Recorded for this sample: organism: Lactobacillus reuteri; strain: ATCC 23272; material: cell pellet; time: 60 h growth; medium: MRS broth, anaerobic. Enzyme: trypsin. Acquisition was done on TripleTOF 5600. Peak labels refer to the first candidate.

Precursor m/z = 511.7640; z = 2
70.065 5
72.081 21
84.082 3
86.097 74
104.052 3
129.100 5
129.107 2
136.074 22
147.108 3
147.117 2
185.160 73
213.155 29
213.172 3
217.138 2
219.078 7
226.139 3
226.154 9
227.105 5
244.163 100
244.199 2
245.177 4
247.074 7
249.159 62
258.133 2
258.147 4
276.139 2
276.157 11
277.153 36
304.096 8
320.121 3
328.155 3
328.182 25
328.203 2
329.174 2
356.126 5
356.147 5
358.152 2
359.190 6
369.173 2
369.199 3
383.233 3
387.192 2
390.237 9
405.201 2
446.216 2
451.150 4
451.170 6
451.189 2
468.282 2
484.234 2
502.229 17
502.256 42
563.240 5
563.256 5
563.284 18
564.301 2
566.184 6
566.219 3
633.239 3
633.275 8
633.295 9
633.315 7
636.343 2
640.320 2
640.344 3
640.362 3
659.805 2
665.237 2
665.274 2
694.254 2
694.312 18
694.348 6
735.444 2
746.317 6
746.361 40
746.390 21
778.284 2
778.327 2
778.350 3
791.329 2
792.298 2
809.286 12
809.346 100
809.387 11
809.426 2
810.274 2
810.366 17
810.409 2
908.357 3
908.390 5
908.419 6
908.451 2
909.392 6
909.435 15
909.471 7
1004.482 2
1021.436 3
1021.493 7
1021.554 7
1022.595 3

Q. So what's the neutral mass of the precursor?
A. 1021.513 Da, obtained as 2 × (m/z − 1.00728).

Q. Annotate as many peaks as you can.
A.
m/z 147.117: y1 +K
m/z 276.157: y2 +E
m/z 405.201: y3 +E
m/z 502.256: y4 +P
m/z 633.295: y5 +M
m/z 746.361: y6 +L
m/z 909.435: y7 +Y
m/z 277.153: b2 +LY
m/z 390.237: b3 +L
m/z 129.100: y1-H2O
m/z 258.147: y2-H2O
m/z 387.192: y3-H2O
m/z 484.234: y4-H2O
m/z 446.216: y7-H2O++
m/z 249.159: a2
m/z 356.147: int(PEE)
m/z 70.065: Imm-P
m/z 84.082: Imm-K-NH3
m/z 86.097: Imm-L/I
m/z 104.052: Imm-M
m/z 136.074: Imm-Y

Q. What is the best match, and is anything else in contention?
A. LYLMPEEK - almost certain
Probably mixed in: LVDMGFDPK (2+, m/z 511.26): y2 244.163, y3 359.190, y5 563.284, b7 778.350, y7 809.346, y8 908.419